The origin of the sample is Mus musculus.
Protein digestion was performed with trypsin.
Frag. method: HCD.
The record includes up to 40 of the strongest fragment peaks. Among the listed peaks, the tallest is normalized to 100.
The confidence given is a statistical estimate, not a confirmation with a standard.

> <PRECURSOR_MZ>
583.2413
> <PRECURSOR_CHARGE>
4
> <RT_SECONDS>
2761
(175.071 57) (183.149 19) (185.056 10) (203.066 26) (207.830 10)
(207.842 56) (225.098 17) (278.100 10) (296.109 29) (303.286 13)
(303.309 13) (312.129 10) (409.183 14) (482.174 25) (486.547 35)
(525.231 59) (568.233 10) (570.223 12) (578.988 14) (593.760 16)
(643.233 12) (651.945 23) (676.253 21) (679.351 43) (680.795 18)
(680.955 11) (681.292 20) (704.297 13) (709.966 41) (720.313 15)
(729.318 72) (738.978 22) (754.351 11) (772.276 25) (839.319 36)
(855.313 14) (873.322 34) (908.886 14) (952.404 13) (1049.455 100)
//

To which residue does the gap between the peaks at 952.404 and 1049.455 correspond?
Delta = 97.051; match: proline (P) (residue mass 97.053).

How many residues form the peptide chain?
Its length is 21 residues.

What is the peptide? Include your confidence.
  DSSSHEETPSSHPLYGHGEC[+45.9877]K [0.99]

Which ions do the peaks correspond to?
296.109  y2
482.174  y4
676.253  y6
839.319  y7
952.404  y8
1049.455  y9
525.231  y9^2
593.760  y10^2
680.795  y12^2
729.318  y13^2
486.547  y13^3
908.886  y16^2
651.945  y17^3
680.955  y18^3
709.966  y19^3
738.978  y20^3
203.066  b2
643.233  b6
772.276  b7
873.322  b8
278.100  y2-18
720.313  y13-18^2
185.056  b2-18
855.313  b8-18
175.071  a2
578.988  precursor-17^4
225.098  internal SH
312.129  internal SSH
409.183  internal PSSH
681.292  y18^3+i

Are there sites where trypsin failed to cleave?
None present.